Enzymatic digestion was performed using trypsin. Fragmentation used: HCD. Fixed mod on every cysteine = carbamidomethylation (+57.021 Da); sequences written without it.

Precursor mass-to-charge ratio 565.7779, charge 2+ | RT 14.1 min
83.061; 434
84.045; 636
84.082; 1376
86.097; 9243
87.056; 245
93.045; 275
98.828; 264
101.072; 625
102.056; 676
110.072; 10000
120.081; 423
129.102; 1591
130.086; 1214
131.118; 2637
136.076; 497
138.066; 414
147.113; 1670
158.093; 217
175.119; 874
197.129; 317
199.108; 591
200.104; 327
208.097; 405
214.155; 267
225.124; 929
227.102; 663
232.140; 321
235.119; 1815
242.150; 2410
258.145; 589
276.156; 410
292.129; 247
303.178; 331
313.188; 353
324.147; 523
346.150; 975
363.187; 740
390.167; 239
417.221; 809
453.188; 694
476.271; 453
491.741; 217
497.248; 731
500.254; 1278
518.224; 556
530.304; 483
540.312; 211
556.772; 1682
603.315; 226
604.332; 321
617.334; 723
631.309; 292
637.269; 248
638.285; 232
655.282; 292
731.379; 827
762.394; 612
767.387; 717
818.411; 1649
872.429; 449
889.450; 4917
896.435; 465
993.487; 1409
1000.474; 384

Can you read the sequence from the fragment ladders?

The 2+ precursor ion, m/z 565.7779, has neutral mass 1129.541 Da.

Stepping through the y ions from the C-terminus, beginning from water plus a proton (19.018):
y1 147.113: +128.095 = K
y2 276.156: +129.043 = E
y3 363.187: +87.031 = S
y4 476.271: +113.084 = L/I
y5 604.332: +128.061 = Q
y6 767.387: +163.055 = Y
y7 896.435: +129.048 = E
y8 993.487: +97.052 = P
From the last y ion up to MH+: 137.06 = H

b ions in order from the N-terminus, measured from a proton (1.007):
b2 235.119: +234.112 = possibly A + Y, or F + S, or H + P (order not shown)
b 655.282: +420.163 = an open gap

Calculated mass 1129.540 Da; matched peptide HPEYQLSEK. Telling L from I takes more than these masses.

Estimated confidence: 99%
Fragment annotation:
84.045  Imm-E-18
84.082  Imm-K-17
86.097  Imm-L/I
101.072  Imm-Q
102.056  Imm-E
110.072  Imm-H
129.102  y1-18
130.086  y1-17
136.076  Imm-Y
147.113  y1
199.108  internal-PE-28
227.102  internal-PE
235.119  b2
258.145  y2-18
276.156  y2
292.129  internal-YQ
346.150  b3-18
363.187  y3
390.167  internal-PEY
476.271  y4
497.248  y8^2
518.224  internal-PEYQ
556.772  p-18^2
604.332  y5
631.309  internal-PEYQL
637.269  b5-18
655.282  b5
767.387  y6
896.435  y7
993.487  y8
Probably mixed in: IQASNSLNAGR, 2+, precursor 565.80. Ions: y1 175.119, y2 232.140, b2 242.150, y3 303.178, b3 313.188, y4 417.221, y5 530.304, y6 617.334, y7 731.379, y8 818.411, y9 889.450